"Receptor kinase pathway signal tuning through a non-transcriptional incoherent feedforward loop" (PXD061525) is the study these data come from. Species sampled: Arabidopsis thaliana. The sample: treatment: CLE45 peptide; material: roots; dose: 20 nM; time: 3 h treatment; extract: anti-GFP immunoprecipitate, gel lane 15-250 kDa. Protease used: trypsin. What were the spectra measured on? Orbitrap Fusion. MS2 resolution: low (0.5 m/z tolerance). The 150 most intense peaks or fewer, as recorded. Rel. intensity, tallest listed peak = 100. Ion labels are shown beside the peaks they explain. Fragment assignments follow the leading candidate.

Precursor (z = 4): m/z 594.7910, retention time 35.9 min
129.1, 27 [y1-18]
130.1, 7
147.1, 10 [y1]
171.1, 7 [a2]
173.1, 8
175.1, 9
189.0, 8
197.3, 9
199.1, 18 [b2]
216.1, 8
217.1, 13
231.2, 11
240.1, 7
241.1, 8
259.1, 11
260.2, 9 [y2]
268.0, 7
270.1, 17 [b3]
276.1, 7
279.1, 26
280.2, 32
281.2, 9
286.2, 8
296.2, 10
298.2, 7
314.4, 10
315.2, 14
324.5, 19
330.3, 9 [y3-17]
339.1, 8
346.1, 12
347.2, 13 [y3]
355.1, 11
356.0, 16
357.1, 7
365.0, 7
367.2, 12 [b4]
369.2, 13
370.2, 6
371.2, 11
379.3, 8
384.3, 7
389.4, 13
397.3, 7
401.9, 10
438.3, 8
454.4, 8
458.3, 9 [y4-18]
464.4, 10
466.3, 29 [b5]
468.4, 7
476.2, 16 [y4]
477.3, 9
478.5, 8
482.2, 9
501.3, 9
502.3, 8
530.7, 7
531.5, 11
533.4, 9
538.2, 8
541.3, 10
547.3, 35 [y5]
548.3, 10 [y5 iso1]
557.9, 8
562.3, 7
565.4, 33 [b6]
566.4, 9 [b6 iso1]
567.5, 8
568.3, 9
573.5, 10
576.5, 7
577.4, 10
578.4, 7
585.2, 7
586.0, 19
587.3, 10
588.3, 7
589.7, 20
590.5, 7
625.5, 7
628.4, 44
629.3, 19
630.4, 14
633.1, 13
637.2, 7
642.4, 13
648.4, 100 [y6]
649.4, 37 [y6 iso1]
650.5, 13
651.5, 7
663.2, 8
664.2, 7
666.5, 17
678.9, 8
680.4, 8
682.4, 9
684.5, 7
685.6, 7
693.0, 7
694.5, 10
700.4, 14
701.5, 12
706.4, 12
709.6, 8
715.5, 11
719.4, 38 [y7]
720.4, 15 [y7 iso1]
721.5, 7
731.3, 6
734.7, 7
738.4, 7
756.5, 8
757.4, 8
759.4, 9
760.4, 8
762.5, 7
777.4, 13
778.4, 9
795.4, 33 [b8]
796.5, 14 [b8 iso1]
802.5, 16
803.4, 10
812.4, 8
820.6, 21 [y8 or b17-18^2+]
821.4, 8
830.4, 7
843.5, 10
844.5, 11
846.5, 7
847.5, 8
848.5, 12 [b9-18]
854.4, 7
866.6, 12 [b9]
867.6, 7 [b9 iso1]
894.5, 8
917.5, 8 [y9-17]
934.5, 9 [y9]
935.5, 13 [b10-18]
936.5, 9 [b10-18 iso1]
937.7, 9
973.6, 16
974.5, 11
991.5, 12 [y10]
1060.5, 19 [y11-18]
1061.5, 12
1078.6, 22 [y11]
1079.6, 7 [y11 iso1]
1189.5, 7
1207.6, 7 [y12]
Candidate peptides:
#1 TPAPVVTEASSEESGNTATAESIK	0.99
Elemental formula: C98H162N26O42 | Precursor mass error: +0.4 ppm | Share of listed intensity explained: 36% | Precursor neutral mass: 2375.135 Da | Order not fixed by the main ion series: T1-P2, T7-E8, S10-E12, N16-T17